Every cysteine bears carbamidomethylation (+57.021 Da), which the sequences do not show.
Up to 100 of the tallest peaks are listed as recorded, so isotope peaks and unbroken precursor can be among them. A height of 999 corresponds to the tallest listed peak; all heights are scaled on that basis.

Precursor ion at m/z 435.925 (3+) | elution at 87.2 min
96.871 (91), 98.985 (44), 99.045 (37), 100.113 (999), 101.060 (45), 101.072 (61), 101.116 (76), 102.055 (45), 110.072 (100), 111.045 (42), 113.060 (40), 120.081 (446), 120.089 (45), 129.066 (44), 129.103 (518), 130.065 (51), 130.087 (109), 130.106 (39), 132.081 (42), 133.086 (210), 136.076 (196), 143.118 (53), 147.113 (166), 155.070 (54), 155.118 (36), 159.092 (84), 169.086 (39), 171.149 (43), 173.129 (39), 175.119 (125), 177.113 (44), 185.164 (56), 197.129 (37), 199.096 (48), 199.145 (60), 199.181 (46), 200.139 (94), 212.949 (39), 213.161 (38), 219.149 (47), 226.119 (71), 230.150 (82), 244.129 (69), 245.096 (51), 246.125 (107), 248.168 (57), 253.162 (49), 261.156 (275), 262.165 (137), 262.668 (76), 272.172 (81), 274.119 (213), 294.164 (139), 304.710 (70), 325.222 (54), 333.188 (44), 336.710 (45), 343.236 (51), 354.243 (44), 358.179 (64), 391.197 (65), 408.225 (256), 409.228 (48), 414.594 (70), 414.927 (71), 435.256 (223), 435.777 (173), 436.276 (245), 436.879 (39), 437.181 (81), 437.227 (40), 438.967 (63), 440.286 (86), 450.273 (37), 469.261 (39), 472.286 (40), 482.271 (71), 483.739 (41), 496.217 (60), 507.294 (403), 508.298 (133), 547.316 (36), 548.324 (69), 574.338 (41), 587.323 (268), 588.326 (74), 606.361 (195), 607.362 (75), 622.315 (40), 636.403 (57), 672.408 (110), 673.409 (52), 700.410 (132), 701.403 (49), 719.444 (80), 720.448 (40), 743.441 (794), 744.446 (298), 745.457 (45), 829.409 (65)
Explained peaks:
120.081	Imm-F
129.103	y1-H2O
130.087	y1-NH3
130.106	y1-H2O+i
147.113	y1
230.150	b2
244.129	y2-NH3
261.156	y2
294.164	b5²⁺
325.222	b3-H2O
343.236	b3
358.179	int(LPM(ox))
391.197	y3-NH3
408.225	y3
409.228	y3+i
414.594	prec-CH4SO³⁺
414.927	prec-CH4SO³⁺+i
440.286	b4
450.273	y8-CH4SO²⁺
482.271	y8²⁺
507.294	y4
508.298	y4+i
587.323	b5
588.326	b5+i
606.361	y5
607.362	y5+i
672.408	a6
673.409	a6+i
700.410	b6
719.444	y6
720.448	y6+i
Candidate: TKLPM(ox)IVVFNK (high, 99%)
Modifications: oxidation on M5
Formula: C61H104N14O15S
Calculated mass: 1304.7526 Da
Share of listed intensity explained: 39%
Backbone bonds with an ion: 9 of 10
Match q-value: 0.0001
Protein: GPN-loop GTPase 1 (NPA3, P47122)
Organism: Saccharomyces cerevisiae
Precursor neutral mass: 1304.753 Da
Residues the ladder does not order: T1-K2

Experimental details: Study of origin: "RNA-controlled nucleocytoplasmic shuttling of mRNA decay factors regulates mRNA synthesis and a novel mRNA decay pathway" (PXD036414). Organism(s): Saccharomyces cerevisiae. Proteins were subjected to digestion with trypsin. The instrument in this experiment was Q Exactive; ions were fragmented by HCD.